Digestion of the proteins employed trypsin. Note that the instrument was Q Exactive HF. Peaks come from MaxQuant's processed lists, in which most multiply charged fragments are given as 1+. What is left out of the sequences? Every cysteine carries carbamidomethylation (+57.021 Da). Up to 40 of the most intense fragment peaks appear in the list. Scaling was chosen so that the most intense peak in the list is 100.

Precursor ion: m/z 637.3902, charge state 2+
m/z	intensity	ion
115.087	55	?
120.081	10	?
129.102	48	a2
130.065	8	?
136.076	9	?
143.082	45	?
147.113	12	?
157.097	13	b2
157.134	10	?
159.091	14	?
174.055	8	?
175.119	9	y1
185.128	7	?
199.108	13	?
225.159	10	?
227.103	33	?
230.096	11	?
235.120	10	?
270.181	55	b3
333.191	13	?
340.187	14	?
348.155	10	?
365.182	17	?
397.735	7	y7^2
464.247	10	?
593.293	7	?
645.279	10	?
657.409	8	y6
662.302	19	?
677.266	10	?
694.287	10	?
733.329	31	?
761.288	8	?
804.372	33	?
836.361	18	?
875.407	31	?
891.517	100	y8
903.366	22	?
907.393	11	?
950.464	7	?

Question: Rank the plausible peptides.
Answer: GVLIPHQGIALR
Chance of being right: 0.99

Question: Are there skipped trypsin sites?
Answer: Zero.